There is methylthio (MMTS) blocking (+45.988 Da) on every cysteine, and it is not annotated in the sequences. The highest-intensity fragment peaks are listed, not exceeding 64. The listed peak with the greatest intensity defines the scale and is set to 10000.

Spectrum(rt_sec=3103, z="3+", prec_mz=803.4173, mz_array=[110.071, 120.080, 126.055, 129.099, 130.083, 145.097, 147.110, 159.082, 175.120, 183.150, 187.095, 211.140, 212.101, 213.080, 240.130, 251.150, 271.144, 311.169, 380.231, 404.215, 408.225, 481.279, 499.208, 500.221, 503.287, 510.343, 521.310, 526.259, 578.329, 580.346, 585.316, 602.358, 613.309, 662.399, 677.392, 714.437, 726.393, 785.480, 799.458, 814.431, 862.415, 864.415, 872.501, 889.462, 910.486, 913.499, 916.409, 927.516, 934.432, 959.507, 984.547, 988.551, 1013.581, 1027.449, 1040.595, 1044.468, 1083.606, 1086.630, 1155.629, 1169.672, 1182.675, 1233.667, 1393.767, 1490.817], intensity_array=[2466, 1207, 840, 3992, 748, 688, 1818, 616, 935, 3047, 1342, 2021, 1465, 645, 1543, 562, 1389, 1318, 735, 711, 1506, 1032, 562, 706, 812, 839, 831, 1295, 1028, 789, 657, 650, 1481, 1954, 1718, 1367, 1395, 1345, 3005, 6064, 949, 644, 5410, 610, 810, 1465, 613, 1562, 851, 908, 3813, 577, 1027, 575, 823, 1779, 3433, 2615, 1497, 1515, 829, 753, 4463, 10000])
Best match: QKTTMTNEQLM[Oxidation]TISAGFHLLK
P(correct): 90%
Mods: oxidation on M11
Molecular formula: C104H174N28O33S2
Matched intensity: 21%
Bonds covered: 7 of 20
Protein match: Serum albumin 2 (EOD39_11471, A0A662YVA5)
Precursor neutral mass: 2407.230 Da
Stretches of unproven order: Q1-E8, Q9-L10, T12-I13, G16-F17, H18-K21
Annotation: {"510.343": "y4", "714.437": "y6 +GF", "785.480": "y7 +A", "872.501": "y8 +S", "1086.630": "y10 +TI", "1233.667": "y11 +M[Oxidation]", "934.432": "b8", "1169.672": "y11-CH4SO", "240.130": "b2-NH3", "120.080": "b2-H2O^2", "916.409": "b8-H2O", "1044.468": "b9-H2O", "110.071": "imm(H)"}
Further peaks fit a co-eluting peptide: LPPNVVAVPDVVDAAK/2 at m/z 802.46, with y4 404.215, y5 503.287, b5 521.310, y8 814.431, y9 913.499, y11 1083.606, y12 1182.675, y14 1393.767, y15 1490.817

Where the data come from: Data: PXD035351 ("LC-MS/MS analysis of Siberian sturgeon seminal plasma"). Organism of origin: Acipenser baerii. Sample details: material: seminal plasma; treatment: LH-RH injection. Proteolytic enzyme: trypsin. Mass spectrometer: Orbitrap Exploris 480.